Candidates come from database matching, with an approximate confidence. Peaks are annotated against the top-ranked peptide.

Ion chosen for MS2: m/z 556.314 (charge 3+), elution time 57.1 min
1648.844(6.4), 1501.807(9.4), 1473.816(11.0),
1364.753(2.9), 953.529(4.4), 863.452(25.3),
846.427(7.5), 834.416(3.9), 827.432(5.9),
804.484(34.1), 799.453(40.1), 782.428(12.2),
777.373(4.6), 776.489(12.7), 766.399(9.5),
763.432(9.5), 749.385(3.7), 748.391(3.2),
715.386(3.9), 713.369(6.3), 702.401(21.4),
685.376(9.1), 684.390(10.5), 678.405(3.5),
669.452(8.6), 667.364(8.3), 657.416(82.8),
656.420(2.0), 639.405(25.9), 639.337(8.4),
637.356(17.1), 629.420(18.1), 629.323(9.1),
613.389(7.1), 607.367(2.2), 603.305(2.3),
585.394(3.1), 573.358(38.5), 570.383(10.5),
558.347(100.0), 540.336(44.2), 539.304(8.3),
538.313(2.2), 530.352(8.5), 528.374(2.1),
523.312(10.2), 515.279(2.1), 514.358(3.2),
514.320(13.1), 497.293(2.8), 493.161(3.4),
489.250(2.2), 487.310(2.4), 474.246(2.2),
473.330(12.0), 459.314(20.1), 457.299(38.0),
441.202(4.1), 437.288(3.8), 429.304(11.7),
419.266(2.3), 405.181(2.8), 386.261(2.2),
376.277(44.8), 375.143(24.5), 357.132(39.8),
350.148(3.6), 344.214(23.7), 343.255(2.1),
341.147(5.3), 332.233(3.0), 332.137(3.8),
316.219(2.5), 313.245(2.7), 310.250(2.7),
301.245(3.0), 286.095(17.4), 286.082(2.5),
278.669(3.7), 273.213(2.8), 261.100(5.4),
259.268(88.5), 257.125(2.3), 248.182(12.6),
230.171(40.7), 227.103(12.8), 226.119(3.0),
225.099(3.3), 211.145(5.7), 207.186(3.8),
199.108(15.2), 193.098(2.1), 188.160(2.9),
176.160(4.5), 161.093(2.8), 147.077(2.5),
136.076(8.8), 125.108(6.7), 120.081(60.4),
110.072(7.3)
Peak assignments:
m/z 376.277: y1
m/z 523.312: y2
m/z 637.356: y3
m/z 766.399: y4
m/z 863.452: y5
m/z 344.214: b1
m/z 457.299: b2
m/z 558.347: b3
m/z 657.416: b4
m/z 804.484: b5
m/z 459.314: y2-CH4SO
m/z 573.358: y3-CH4SO
m/z 702.401: y4-CH4SO
m/z 748.391: y4-H2O
m/z 799.453: y5-CH4SO
m/z 846.427: y5-NH3
m/z 540.336: b3-H2O
m/z 639.405: b4-H2O
m/z 316.219: a1
m/z 429.304: a2
m/z 530.352: a3
m/z 629.420: a4
m/z 776.489: a5
m/z 199.108: PE-CO internal
m/z 227.103: PE internal
m/z 341.147: PEN internal
m/z 120.081: imm. F
m/z 230.171: intact tag
Interpretation: (tmt)-NLTVFPENM(ox)K(tmt) - 0.99
Modifications: a TMT 6/10/11-plex tag on the N-terminus, oxidation on M9 and a TMT 6/10/11-plex tag on K10
Chemical formula: C69[13C]8H125N15[15N]2O21S
Calculated monoisotopic mass: 1665.9166 Da
Explained intensity: 60%
Backbone bonds with an ion: 9 of 9
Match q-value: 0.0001
Protein: Adenylosuccinate lyase (purB, P12047)
Organism: Bacillus subtilis
Residues the ladder does not order: none

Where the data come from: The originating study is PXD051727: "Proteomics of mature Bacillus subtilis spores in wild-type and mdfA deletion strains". Source organism: Bacillus subtilis PY79. Conditions of this sample: strain: PY79; material: mature spores; extract: high pH reversed-phase peptide fraction; fraction: 5. Proteins were digested with trypsin. The data come from Orbitrap Fusion.